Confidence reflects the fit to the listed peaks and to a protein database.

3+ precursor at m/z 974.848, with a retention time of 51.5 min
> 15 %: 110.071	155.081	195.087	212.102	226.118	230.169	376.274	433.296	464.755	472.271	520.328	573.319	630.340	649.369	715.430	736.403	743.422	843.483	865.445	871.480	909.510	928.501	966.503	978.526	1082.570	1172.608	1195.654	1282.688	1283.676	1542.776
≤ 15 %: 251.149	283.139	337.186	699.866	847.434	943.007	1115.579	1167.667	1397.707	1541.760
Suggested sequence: [TMT6plex]-GGQTGLQGPGLSVSGPQGHLESESGK[TMT6plex], probability 99%
Elemental formula: C118[13C]8H206N34[15N]2O43; Calculated monoisotopic mass: 2921.5249 Da; Intensity explained: 90%; Backbone bonds with an ion: 20 of 25; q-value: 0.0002; Protein match: AHNAK nucleoprotein (Ahnak, E9Q616); Residues: 5403-5428; Order not fixed by the main ion series: G1-Q3, P9-G10, S14-G15, P16-Q17
Fragment annotation:
376.274 y1
433.296 y2
520.328 y3
649.369 y4
736.403 y5
865.445 y6
978.526 y7
1115.579 y8
1172.608 y9
1397.707 y11
1541.760 y13
472.271 b3
573.319 b4
630.340 b5
743.422 b6
871.480 b7
928.501 b8
1082.570 b10
1195.654 b11
1282.688 b12
847.434 y6-H2O
715.430 a6
843.483 a7
1167.667 a11
155.081 internal GP
195.087 internal GH
212.102 internal GPG
226.118 internal PQ
251.149 internal HL
283.139 internal QGP
110.071 H immonium
230.169 intact tag
1542.776 y13+i

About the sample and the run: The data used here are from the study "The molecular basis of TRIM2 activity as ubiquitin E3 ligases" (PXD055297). Organisms in this study: Homo sapiens and Mus musculus. Sample details: method: TMT isobaric labelling, high pH reversed-phase fractionation, nanoLC-MS/MS DDA; fraction: fraction 10. The digest was prepared with trypsin. Precursors were fragmented using HCD.